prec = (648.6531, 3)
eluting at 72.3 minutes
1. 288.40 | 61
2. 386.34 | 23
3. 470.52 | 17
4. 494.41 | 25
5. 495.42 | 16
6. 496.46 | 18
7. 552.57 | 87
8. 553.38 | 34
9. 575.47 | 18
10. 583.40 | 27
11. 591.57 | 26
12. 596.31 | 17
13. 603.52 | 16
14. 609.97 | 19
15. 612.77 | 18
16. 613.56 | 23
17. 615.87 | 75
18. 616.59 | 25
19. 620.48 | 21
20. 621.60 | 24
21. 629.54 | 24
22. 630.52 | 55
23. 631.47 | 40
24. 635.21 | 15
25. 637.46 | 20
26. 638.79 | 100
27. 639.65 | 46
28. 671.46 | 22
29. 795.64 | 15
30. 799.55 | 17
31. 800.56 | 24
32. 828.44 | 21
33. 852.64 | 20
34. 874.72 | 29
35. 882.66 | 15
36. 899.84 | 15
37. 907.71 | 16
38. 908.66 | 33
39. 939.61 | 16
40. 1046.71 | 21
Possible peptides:
1) VPGHEDGVTISGLEPDH(cam)K, probability 0.15
2) VPGHEDGVTISGLEPD(cam)HK, probability 0.15
3) VPGHEDGVTISGLE(cam)PDHK, probability 0.10
4) another sequence or form, probability 0.60
Measured neutral mass: 1942.937 Da
Annotated peaks (top candidate): 795.64 y6 | 852.64 y7 | 939.61 y8 | 470.52 y8^2 | 874.72 y16^2 | 583.40 y16^3 | 615.87 y17^3 | 635.21 b6 | 575.47 b12^2 | 899.84 b17^2 | 494.41 b10-H2O^2

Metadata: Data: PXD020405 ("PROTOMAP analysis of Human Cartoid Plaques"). organism=Homo sapiens. The sample: material: carotid atherosclerotic plaque tissue; clinical group: carotid atherosclerosis; method: SDS-PAGE in-gel tryptic digest, label-free LC-MS/MS; fraction: gel band 1. Proteins were digested with trypsin. Tandem mass spectra were obtained by CID. Expect fragment mass errors of up to 0.5 m/z.